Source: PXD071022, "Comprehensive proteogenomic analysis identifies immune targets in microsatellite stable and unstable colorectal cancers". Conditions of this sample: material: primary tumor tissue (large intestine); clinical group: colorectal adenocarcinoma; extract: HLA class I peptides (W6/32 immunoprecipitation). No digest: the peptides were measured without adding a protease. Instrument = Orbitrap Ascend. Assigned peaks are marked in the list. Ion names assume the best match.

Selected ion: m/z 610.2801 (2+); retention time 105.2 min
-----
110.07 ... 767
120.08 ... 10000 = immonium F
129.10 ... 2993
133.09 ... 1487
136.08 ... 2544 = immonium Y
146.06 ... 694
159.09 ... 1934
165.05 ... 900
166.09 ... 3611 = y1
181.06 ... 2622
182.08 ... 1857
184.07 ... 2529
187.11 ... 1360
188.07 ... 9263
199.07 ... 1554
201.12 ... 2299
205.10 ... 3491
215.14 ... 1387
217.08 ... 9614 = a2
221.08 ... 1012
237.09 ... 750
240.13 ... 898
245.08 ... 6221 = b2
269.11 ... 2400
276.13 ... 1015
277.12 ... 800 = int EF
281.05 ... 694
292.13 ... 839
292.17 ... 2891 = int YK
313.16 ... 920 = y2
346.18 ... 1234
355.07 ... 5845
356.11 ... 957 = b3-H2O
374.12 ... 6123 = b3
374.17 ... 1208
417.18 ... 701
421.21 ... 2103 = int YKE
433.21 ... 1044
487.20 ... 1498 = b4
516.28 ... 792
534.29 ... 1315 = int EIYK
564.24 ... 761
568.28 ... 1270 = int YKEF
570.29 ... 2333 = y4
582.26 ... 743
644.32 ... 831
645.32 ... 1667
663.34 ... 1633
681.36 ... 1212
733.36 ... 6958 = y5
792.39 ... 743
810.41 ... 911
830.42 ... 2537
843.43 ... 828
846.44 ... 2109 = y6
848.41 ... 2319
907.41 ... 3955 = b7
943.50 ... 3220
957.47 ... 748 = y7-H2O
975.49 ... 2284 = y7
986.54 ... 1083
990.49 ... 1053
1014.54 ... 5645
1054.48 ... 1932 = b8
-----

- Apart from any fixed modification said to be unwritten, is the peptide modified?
  No, none.

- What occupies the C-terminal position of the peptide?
  Phenylalanine (F)

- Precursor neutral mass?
  Subtract 1.00728 from the m/z and multiply the result by 2: 1218.546 Da.

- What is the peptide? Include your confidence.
  DEEIYKEFF, 99%

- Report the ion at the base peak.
  At m/z 120.08: immonium F, corresponding to the immonium ion of phenylalanine.